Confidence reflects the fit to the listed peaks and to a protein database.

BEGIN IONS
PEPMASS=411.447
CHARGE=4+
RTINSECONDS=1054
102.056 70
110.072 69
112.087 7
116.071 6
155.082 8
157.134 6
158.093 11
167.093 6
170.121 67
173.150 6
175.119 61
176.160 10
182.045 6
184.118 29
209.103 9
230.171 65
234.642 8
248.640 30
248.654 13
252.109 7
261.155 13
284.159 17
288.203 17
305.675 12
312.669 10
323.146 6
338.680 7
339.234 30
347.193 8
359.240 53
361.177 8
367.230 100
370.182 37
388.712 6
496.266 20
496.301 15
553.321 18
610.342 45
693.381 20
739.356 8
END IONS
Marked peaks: 102.056 [imm(E)], 110.072 [imm(H)], 112.087 [imm(R-NH3)], 158.093 [y1-NH3], 175.119 [y1], 184.118 [b1++], 209.103 [int HA], 230.171 [tag ion], 248.640 [b2++], 248.654 [y4++], 252.109 [int GGH], 284.159 [b3++], 288.203 [y2], 305.675 [y6++], 312.669 [b4++], 323.146 [int GGHA], 339.234 [a1], 359.240 [y3], 361.177 [b5-H2O++], 367.230 [b1], 370.182 [b5++], 496.301 [y4], 553.321 [y5], 610.342 [y6], 693.381 [y7-CH4SO], 739.356 [b5]
First choice: (+229.16)-HEAGDM(+15.99)M(+15.99)GGHAIR (0.99)
Modified residues: a TMT 6/10/11-plex tag on the N-terminus, oxidation on M6 and oxidation on M7
Chemical formula: C63[13C]4H108N21[15N]O22S2
Calculated monoisotopic mass: 1641.7555 Da
Explained intensity: 81%
Bond coverage: 11 of 12
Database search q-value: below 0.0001
From protein: Cathepsin B (Ctsb, P10605)
Location: 269-281
Taxon: Mus musculus

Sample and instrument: The sample analysed here came from Mus musculus. The sample: material: skeletal muscle. Peptides were generated by digestion with trypsin. Recorded on Q Exactive HF.